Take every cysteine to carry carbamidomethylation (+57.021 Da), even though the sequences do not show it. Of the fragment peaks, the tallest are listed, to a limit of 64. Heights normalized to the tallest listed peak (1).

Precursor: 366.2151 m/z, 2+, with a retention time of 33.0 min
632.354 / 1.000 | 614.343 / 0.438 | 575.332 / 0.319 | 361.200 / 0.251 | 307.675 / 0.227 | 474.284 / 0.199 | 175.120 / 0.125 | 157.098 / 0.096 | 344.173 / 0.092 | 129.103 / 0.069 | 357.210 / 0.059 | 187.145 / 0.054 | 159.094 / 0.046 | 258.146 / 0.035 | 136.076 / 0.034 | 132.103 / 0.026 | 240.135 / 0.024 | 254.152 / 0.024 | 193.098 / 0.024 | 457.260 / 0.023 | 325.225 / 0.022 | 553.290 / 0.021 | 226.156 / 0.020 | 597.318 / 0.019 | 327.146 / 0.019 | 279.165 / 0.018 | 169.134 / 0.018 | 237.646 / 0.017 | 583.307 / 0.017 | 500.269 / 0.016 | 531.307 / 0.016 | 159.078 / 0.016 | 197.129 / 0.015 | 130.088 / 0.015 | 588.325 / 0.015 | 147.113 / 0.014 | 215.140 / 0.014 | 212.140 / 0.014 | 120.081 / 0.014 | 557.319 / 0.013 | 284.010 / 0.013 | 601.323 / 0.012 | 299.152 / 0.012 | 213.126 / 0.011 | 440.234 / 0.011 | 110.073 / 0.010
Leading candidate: VGTLWR
Estimated confidence: 98%
Competing matches: n/a
Formula: C34H54N10O8 | Calculated mass: 730.4126 Da | Mass error: +4.1 ppm | Share of listed intensity explained: 88% | Cleavages seen: 5 of 5 | From protein: Eukaryotic translation initiation factor 4 gamma 1 (EIF4G1, Q04637) | Residues: 1392-1397 | Precursor neutral mass: 730.416 Da | Order not fixed by the main ion series: none
Fragment annotation: y1 at 175.120 | y2 at 361.200 | y3 at 474.284 | y4 at 575.332 | y5 at 632.354 | b2 at 157.098 | b3 at 258.146 | y2-NH3 at 344.173 | y3-NH3 at 457.260 | y4-H2O at 557.319 | y4-H2O(2+) at 279.165 | y5-H2O at 614.343 | y5-H2O(2+) at 307.675 | b3-H2O at 240.135 | a2 at 129.103 | p-H2O(2+) at 357.210 | GT internal at 159.078 | TL-CO internal at 187.145 | TL-H2O internal at 197.129 | TL internal at 215.140 | W immonium at 159.094

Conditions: Organism(s): Homo sapiens. Digestion protease: trypsin. Peptide fragmentation: HCD.